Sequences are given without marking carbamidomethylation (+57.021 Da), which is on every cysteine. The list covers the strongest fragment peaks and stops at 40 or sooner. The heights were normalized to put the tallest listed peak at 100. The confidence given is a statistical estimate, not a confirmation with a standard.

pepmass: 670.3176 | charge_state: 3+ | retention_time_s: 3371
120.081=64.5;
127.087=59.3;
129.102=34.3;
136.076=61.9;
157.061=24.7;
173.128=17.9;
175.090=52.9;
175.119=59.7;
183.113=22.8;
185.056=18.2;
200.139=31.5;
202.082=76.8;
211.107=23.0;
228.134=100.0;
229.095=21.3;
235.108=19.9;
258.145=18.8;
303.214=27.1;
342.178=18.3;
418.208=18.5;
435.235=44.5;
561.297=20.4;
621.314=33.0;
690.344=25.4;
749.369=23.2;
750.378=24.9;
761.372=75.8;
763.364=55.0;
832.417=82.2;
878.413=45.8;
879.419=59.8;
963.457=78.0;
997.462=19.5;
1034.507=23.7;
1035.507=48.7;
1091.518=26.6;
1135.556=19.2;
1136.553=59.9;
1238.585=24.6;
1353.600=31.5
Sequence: SNLNNIDFQMAAEEEKR, very high, 99%
Molecular formula: C83H133N25O31S; Monoisotopic mass: 2007.9320 Da; Share of listed intensity explained: 39%; Protein match: Adenylosuccinate lyase (Adsl, P54822); Location: 67-83; Organism: Mus musculus; Order taken from the database: S1-N2, L3-I6
Peak assignments: imm F = 120.081 | y1 = 175.119 | b2-NH3 = 185.056 | b2 = 202.082 | y2 = 303.214 | NLN internal = 342.178 | y4 = 561.297 | y5 = 690.344 | y6 = 761.372 | y7 = 832.417 | y8 = 963.457 | y9 = 1091.518 | y10 = 1238.585 | y11 = 1353.600

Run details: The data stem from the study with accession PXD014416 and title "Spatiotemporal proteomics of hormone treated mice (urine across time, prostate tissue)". The specimen is from Mus musculus. Experimental condition: material: prostate; treatment: untreated; time: 8 weeks. Digestion of the proteins employed trypsin. Tandem mass spectra were obtained on Q Exactive by means of HCD fragmentation.